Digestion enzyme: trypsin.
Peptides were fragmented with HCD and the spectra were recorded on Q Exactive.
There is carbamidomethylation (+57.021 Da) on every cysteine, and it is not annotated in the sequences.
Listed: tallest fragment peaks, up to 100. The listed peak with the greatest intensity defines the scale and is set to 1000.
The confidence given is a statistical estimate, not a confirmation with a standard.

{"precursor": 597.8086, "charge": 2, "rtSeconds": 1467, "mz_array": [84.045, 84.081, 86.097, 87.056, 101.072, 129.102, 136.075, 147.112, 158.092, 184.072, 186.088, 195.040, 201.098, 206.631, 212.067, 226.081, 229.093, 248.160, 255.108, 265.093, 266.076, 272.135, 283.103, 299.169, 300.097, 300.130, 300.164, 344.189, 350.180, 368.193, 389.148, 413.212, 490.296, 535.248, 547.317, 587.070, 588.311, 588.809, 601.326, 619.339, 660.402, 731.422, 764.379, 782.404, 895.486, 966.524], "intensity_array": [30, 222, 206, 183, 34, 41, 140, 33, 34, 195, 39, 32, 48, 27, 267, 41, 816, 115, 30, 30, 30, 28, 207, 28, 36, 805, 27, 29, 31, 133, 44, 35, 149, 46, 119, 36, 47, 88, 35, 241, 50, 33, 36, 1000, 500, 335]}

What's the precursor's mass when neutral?
From (m/z − 1.00728) × 2 we get 1193.603 Da.

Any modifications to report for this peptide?
Yes, this peptide has a diglycine remnant of ubiquitin on K7.

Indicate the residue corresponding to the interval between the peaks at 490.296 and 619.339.
The gap equals 129.043 and corresponds to glutamate (E), which has a residue mass of 129.043.

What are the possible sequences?
NNAIYEK(+114.04)TK - 99%

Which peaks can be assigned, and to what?
782.404 -> y5 | 229.093 -> b2 | 300.130 -> b3 | 895.486 -> y6 | 966.524 -> y7 | 212.067 -> b2-NH3 | 619.339 -> y4 | 84.081 -> imm(K-NH3) | 283.103 -> b3-NH3 | 86.097 -> imm(L/I) | 87.056 -> a1 | 490.296 -> y3 | 136.075 -> imm(Y) | 248.160 -> y2 | 201.098 -> a2 | 535.248 -> YEK(+114.04) internal | 129.102 -> y1-H2O | 186.088 -> NA internal | 413.212 -> b4 | 601.326 -> y4-H2O | 158.092 -> NA-CO internal | 147.112 -> y1 | 84.045 -> imm(E-H2O) | 344.189 -> K(+114.04)T internal | 272.135 -> a3 | 299.169 -> NAI internal

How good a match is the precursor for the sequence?
The calculated m/z comes out at 597.8093, for an error of -1.2 ppm.